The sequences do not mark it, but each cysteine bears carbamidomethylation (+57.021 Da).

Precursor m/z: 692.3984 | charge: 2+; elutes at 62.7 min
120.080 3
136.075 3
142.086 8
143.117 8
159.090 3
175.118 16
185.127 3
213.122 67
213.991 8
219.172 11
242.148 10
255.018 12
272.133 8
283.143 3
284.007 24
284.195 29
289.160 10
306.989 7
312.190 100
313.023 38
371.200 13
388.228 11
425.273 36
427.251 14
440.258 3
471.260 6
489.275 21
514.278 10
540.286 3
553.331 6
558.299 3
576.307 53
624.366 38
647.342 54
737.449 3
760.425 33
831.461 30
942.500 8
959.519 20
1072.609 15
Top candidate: [Acetyl]-VAVLQALASTVNR
Certainty: very strong
Precursor mass error: -4.3 ppm
Explained intensity: 80%
Backbone bonds with an ion: 12 of 12
Fragment matches:
| m/z | ion |
|---|---|
| 142.09 | b1 |
| 175.12 | y1 |
| 185.13 | a2 |
| 213.12 | b2 |
| 242.15 | LQ internal |
| 272.13 | y2-NH3 |
| 284.20 | a3 |
| 289.16 | y2 |
| 312.19 | b3 |
| 371.20 | y3-NH3 |
| 388.23 | y3 |
| 425.27 | b4 |
| 471.26 | y4-H2O |
| 489.28 | y4 |
| 553.33 | b5 |
| 558.30 | y5-H2O |
| 576.31 | y5 |
| 624.37 | b6 |
| 647.34 | y6 |
| 737.45 | b7 |
| 760.43 | y7 |
| 831.46 | y8 |
| 942.50 | y9-NH3 |
| 959.52 | y9 |
| 1072.61 | y10 |

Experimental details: The origin of the sample is Homo sapiens. Peptides were produced with trypsin as the protease. Ions fragmented via HCD.